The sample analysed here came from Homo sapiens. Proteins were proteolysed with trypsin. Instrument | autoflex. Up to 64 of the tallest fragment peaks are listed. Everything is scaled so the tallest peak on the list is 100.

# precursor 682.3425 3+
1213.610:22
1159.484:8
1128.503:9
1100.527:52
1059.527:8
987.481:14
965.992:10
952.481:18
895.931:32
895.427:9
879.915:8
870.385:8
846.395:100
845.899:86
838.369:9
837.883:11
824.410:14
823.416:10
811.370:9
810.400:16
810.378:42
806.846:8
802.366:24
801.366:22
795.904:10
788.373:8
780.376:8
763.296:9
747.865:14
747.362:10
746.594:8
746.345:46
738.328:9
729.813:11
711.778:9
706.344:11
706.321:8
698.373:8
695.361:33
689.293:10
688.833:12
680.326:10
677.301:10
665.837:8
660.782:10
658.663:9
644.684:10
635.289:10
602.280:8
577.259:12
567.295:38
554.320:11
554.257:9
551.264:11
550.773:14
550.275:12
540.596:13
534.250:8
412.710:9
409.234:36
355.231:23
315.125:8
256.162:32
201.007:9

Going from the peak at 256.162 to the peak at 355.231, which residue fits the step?
The gap is 99.069, which matches valine (V), residue mass 99.068.

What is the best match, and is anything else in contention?
AALVAQN[+0.9840]YINYQQGTPHR
Confidence: high

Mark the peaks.
409.234 (y(3) +PHR); 567.295 (y(5) +GT); 695.361 (y(6) +Q); 823.416 (y(7) +Q); 1100.527 (y(9) +NY); 550.773 (y(9)^2+); 1213.610 (y(10) +I); 688.833 (y(11)^2+ +Y); 746.345 (y(12)^2+ +N[+0.9840]); 810.378 (y(13)^2+ +Q); 845.899 (y(14)^2+ +A); 895.427 (y(15)^2+ +V); 987.481 (y(17)^2+ +AL); 658.663 (y(17)^3+); 256.162 (b(3) +AAL); 355.231 (b(4) +V); 554.320 (b(6) +AQ); 1059.527 (b(10)); 550.275 (y(5)-NH3); 680.326 (y(11)-NH3^2+); 801.366 (y(13)-H2O^2+); 315.125 (int(AQN[+0.9840])); 554.257 (int(YINY)); 846.395 (y(14)^2+ M+1)